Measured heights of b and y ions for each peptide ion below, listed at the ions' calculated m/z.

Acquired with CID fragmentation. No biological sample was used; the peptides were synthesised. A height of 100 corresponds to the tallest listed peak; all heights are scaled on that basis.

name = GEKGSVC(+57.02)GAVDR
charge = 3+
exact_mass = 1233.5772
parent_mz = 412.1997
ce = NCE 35
peak_mz & I & annotation \\
517.273 & 100 & y5 \\
339.155 & 72 & y6(2+) \\
359.663 & 54 & b7(2+) \\
389.214 & 52 & y3 \\
558.288 & 30 & b6 \\
524.764 & 21 & y10(2+) \\
460.251 & 17 & y4 \\
423.692 & 16 & b9(2+) \\
290.146 & 15 & y2 \\
388.174 & 15 & b8(2+) \\
388.690 & 15 & y7(2+) \\
259.140 & 10 & y5(2+) \\
473.227 & 9 & b10(2+) \\
677.304 & 8 & y6 \\
718.319 & 8 & b7 \\
372.188 & 6 & b4 \\
187.071 & 5 & b2 \\
315.166 & 5 & b3 \\
459.220 & 5 & b5 \\
279.648 & 5 & b6(2+) \\
230.629 & 4 & y4(2+) \\
175.119 & 3 & y1 \\
775.340 & 2 & b8 \\
195.111 & 2 & y3(2+) \\
530.740 & 2 & b11(2+) \\
846.377 & 1 & b9 \\
776.372 & 1 & y7 \\
589.285 & 1 & y11(2+) \\
432.206 & 1 & y8(2+) \\
158.087 & 1 & b3(2+) \\
145.577 & 1 & y2(2+) \\
230.114 & 1 & b5(2+) \\
863.404 & 1 & y8 \\

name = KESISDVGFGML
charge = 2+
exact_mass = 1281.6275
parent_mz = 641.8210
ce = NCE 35
peak_mz & I & annotation \\
576.274 & 100 & b11(2+) \\
759.388 & 63 & b7 \\
623.322 & 33 & y6 \\
963.478 & 32 & b9 \\
524.254 & 31 & y5 \\
1154.540 & 29 & y11 \\
1020.500 & 23 & b10 \\
825.381 & 21 & y8 \\
510.753 & 21 & b10(2+) \\
458.261 & 18 & b4 \\
1151.540 & 16 & b11 \\
660.320 & 11 & b6 \\
816.410 & 11 & b8 \\
320.164 & 7 & y3 \\
482.243 & 7 & b9(2+) \\
545.293 & 7 & b5 \\
467.232 & 6 & y4 \\
263.142 & 6 & y2 \\
738.349 & 5 & y7 \\
258.145 & 5 & b2 \\
1025.497 & 4 & y10 \\
938.465 & 3 & y9 \\
345.177 & 2 & b3 \\
380.198 & 1 & b7(2+) \\
408.709 & 1 & b8(2+) \\

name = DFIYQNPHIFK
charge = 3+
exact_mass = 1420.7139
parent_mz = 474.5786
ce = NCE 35
peak_mz & I & annotation \\
523.775 & 100 & y8(2+) \\
263.103 & 23 & b2 \\
376.187 & 11 & b3 \\
442.243 & 5 & y7(2+) \\
378.214 & 2 & y6(2+) \\
755.420 & 2 & y6 \\
539.250 & 1 & b4 \\
641.377 & 1 & y5 \\
580.317 & 1 & y9(2+) \\
294.181 & 1 & y2 \\
883.478 & 1 & y7 \\
667.309 & 1 & b5 \\
321.192 & 1 & y5(2+) \\
407.265 & 1 & y3 \\
653.851 & 1 & y10(2+) \\
272.666 & 1 & y4(2+) \\
544.324 & 1 & y4 \\
147.113 & 1 & y1 \\
147.594 & 1 & y2(2+) \\
638.311 & 1 & b10(2+) \\
508.235 & 1 & b8(2+) \\
564.777 & 1 & b9(2+) \\
781.352 & 1 & b6 \\
1046.542 & 1 & y8 \\
204.136 & 1 & y3(2+) \\
1128.547 & 1 & b9 \\
878.404 & 1 & b7 \\
1015.463 & 1 & b8 \\

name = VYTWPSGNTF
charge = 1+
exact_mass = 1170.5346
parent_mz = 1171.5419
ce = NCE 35
peak_mz & I & annotation \\
622.283 & 100 & y6 \\
808.362 & 33 & y7 \\
909.410 & 14 & y8 \\
1006.463 & 10 & b9 \\
905.415 & 6 & b8 \\
791.372 & 4 & b7 \\
647.319 & 1 & b5 \\
550.266 & 1 & b4 \\
1072.473 & 1 & y9 \\
525.230 & 1 & y5 \\
734.351 & 1 & b6 \\
438.198 & 1 & y4 \\
364.187 & 1 & b3 \\
381.177 & 1 & y3 \\

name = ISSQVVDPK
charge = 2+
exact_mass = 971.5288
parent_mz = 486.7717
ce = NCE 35
peak_mz & I & annotation \\
729.378 & 100 & b7 \\
244.166 & 98 & y2 \\
772.420 & 55 & y7 \\
458.261 & 30 & y4 \\
359.193 & 30 & y3 \\
614.351 & 25 & b6 \\
859.452 & 19 & y8 \\
557.329 & 17 & y5 \\
201.123 & 14 & b2 \\
515.282 & 13 & b5 \\
386.714 & 9 & y7(2+) \\
685.388 & 8 & y6 \\
416.214 & 4 & b4 \\
430.230 & 2 & y8(2+) \\
147.113 & 2 & y1 \\
826.430 & 1 & b8 \\
288.155 & 1 & b3 \\
343.198 & 1 & y6(2+) \\
279.168 & 1 & y5(2+) \\

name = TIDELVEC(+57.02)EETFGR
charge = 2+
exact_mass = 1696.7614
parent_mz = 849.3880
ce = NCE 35
peak_mz & I & annotation \\
1027.415 & 100 & y8 \\
1126.483 & 52 & y9 \\
898.372 & 44 & y7 \\
480.257 & 22 & y4 \\
738.342 & 15 & y6 \\
609.299 & 14 & y5 \\
671.361 & 14 & b6 \\
379.209 & 13 & y3 \\
1218.519 & 12 & b10 \\
1239.567 & 12 & y10 \\
1483.637 & 10 & y12 \\
800.404 & 10 & b7 \\
572.293 & 9 & b5 \\
742.322 & 9 & y12(2+) \\
1319.567 & 8 & b11 \\
1466.635 & 8 & b12 \\
1089.477 & 6 & b9 \\
459.209 & 6 & b4 \\
960.434 & 6 & b8 \\
1368.610 & 4 & y11 \\
330.166 & 3 & b3 \\
1523.657 & 3 & b13 \\
684.809 & 2 & y11(2+) \\
620.287 & 1 & y10(2+) \\
798.864 & 1 & y13(2+) \\
514.211 & 1 & y8(2+) \\
563.745 & 1 & y9(2+) \\
1596.721 & 1 & y13 \\
232.140 & 1 & y2 \\

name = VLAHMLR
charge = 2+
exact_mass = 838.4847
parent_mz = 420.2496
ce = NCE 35
peak_mz & I & annotation \\
627.340 & 100 & y5 \\
314.173 & 94 & y5(2+) \\
370.715 & 49 & y6(2+) \\
556.302 & 34 & y4 \\
278.655 & 31 & y4(2+) \\
213.160 & 23 & b2 \\
175.119 & 9 & y1 \\
288.203 & 7 & y2 \\
284.197 & 6 & b3 \\
552.296 & 4 & b5 \\
740.424 & 4 & y6 \\
665.380 & 3 & b6 \\
333.194 & 1 & b6(2+) \\
211.132 & 1 & b4(2+) \\
421.256 & 1 & b4 \\

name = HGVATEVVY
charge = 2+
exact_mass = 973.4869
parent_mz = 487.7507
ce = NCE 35
peak_mz & I & annotation \\
397.214 & 100 & b8(2+) \\
793.420 & 66 & b8 \\
182.081 & 29 & y1 \\
694.352 & 27 & b7 \\
281.150 & 11 & y2 \\
347.680 & 9 & b7(2+) \\
610.308 & 3 & y5 \\
183.100 & 2 & b4(2+) \\
595.283 & 2 & b6 \\
466.241 & 1 & b5 \\
365.193 & 1 & b4 \\
380.218 & 1 & y3 \\
681.345 & 1 & y6 \\
509.261 & 1 & y4 \\
298.145 & 1 & b6(2+) \\
837.435 & 1 & y8 \\

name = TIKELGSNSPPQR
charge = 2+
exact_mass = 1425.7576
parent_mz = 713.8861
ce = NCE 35
peak_mz & I & annotation \\
606.820 & 100 & y11(2+) \\
842.411 & 60 & y8 \\
497.283 & 54 & y4 \\
955.496 & 46 & y9 \\
1084.538 & 38 & y10 \\
843.457 & 27 & b8 \\
472.277 & 22 & b4 \\
585.361 & 21 & b5 \\
584.315 & 19 & y5 \\
930.489 & 14 & b9 \\
785.390 & 14 & y7 \\
698.358 & 13 & y6 \\
1212.633 & 8 & y11 \\
400.230 & 7 & y3 \\
642.382 & 5 & b6 \\
1252.653 & 5 & b12 \\
663.362 & 4 & y12(2+) \\
343.234 & 3 & b3 \\
729.414 & 3 & b7 \\
1027.542 & 3 & b10 \\
514.275 & 2 & b10(2+) \\
542.773 & 2 & y10(2+) \\
215.139 & 1 & b2 \\
393.199 & 1 & y7(2+) \\
303.178 & 1 & y2 \\
478.251 & 1 & y9(2+) \\
422.232 & 1 & b8(2+) \\
421.709 & 1 & y8(2+) \\
1124.595 & 1 & b11 \\